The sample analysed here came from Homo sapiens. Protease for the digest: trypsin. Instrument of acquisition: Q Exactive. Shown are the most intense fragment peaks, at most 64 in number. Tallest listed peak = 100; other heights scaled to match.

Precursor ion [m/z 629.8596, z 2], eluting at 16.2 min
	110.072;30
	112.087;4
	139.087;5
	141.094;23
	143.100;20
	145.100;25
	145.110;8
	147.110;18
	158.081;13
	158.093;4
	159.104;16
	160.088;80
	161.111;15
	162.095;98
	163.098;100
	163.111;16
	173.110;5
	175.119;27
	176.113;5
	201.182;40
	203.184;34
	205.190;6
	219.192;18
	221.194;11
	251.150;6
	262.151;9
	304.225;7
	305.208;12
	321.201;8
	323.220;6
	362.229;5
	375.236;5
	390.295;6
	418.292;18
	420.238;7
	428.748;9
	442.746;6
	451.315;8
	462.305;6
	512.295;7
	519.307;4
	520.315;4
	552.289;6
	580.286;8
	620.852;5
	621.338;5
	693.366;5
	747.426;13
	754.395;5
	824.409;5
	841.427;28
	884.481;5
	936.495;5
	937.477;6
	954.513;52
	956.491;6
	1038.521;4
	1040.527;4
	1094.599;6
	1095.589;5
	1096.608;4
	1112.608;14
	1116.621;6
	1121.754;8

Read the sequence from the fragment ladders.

With a charge of 2+, the precursor at m/z 629.8596 amounts to 1257.705 Da as a neutral molecule.

The y ions, taken from the C-terminus, build up from water plus a proton (19.018):
y1 175.119: +156.101 = R
y2 262.151: +87.032 = S
y3 375.236: +113.085 = L/I
y4 512.295: +137.059 = H
y6 754.395: +242.100 = a gap that fits N + Q (order open)
y7 841.427: +87.032 = S
Mass difference, last y ion to MH+: 417.28 = L/I with the terminal +304.21

From the N-terminus, the b series, with one proton (1.007) as its origin:
b1 418.292: +417.285 = L/I with the terminal +304.21
b(n) 747.426: +329.134 = a gap that this step does not resolve
b(n) 884.481: +137.055 = H
From: last b ion; to: whole peptide (MH+ - H2O); difference: 356.22 = a gap that this step does not resolve

So far the sequence reads [+304.2054]-LS<gap 242.100>HLSR, with masses in place of the unread parts. Each L may be isoleucine.

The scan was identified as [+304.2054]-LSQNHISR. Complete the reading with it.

242.100 Da is QN, whose residues add up to 242.102.
The peptide's calculated mass is 1257.710 Da.

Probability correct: 0.99
Fragment annotation: 110.07 (H immonium), 841.43 (y7), 175.12 (y1), 418.29 (b1), 747.43 (b4), 262.15 (y2), 512.30 (y4), 442.75 (b5++), 390.30 (a1), 375.24 (y3), 620.85 (precursor-H2O++), 824.41 (y7-NH3), 754.40 (y6), 621.34 (precursor-NH3++), 884.48 (b5), 112.09 (R-NH3 immonium), 158.09 (y1-NH3)